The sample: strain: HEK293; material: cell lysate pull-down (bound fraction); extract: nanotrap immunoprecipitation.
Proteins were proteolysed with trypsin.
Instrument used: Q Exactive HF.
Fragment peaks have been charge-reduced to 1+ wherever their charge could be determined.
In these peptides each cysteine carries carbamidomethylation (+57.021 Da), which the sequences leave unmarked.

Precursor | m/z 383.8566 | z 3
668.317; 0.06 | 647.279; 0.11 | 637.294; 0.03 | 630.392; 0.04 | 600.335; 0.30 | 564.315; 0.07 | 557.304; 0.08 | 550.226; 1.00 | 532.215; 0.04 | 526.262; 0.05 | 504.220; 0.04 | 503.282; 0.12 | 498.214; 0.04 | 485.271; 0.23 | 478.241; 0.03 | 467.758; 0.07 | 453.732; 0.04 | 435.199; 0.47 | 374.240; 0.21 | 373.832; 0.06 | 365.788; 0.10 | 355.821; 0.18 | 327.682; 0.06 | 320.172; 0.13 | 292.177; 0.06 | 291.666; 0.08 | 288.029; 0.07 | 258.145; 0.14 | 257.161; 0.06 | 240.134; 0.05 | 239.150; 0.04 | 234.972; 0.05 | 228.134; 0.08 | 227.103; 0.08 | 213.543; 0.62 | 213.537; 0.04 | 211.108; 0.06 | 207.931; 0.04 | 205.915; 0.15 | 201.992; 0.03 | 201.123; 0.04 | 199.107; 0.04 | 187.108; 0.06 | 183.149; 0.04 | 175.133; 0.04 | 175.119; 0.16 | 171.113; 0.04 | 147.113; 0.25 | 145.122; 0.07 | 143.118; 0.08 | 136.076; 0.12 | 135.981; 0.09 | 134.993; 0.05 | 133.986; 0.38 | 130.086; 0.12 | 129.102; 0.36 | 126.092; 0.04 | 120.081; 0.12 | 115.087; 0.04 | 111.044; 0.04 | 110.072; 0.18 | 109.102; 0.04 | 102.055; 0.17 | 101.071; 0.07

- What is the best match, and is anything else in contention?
  RYDDPEVQK
Conf.: very strong, 99%

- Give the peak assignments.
  101.071 (Imm-Q), 102.055 (Imm-E), 129.102 (y1-18), 130.086 (y1-17), 136.076 (Imm-Y), 147.113 (y1), 199.107 (internal PE-28), 227.103 (internal PE), 228.134 (internal VQ), 257.161 (y2-18), 258.145 (y2-17), 291.666 (y5-18^2), 292.177 (a2), 320.172 (b2), 374.240 (y3), 435.199 (b3), 485.271 (y4-18), 503.282 (y4), 532.215 (b4-18), 550.226 (b4), 600.335 (y5), 647.279 (b5)

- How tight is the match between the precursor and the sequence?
  The deviation from the calculated m/z of 383.8560 is +1.5 ppm.

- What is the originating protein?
  Stress-70 protein, mitochondrial (HSPA9, P38646), residues 127 to 135.

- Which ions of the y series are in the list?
  y1, y3, y4 and y5.